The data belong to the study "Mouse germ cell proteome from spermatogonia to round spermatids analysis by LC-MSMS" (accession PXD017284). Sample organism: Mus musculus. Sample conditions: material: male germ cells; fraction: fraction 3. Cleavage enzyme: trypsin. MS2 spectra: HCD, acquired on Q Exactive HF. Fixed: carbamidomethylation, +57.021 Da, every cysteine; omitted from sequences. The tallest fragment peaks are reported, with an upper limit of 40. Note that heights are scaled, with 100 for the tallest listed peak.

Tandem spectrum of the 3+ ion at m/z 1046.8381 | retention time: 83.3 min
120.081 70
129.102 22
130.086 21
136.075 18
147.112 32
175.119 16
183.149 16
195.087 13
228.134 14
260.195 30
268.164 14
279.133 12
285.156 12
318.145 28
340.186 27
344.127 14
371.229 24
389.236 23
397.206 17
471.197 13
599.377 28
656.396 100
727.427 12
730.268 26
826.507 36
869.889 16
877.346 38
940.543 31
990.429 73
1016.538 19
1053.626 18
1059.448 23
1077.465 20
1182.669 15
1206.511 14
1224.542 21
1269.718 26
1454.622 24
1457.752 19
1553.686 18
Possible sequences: {"HGFESGDFISFTEVQGMSELNGIGPIEIK": "very strong"}
Chemical formula: C140H212N34O46S; Calculated mass: 3137.5016 Da; Error: -2.9 ppm; Intensity explained: 87%; Organism: Mus musculus; Residues whose order the peaks leave open: H1-G2, F3-E4, S5-D7, T12-E13, G22-I23, P25-I26
Peak identities:
ion	m/z
Imm-F	120.081
y1-18	129.102
y1-17	130.086
y1	147.112
b2	195.087
int. VQ	228.134
y2	260.195
int. IGP	268.164
int. VQG	285.156
int. PIE	340.186
y3-18	371.229
y3	389.236
int. GPIE	397.206
b4	471.197
y5	599.377
y6	656.396
b7	730.268
y8	826.507
b16(2+)	869.889
b8	877.346
y9	940.543
b9	990.429
y10	1053.626
b10-18	1059.448
b10	1077.465
y11	1182.669
b11-18	1206.511
b11	1224.542
y12	1269.718
b13	1454.622
y14	1457.752
b14	1553.686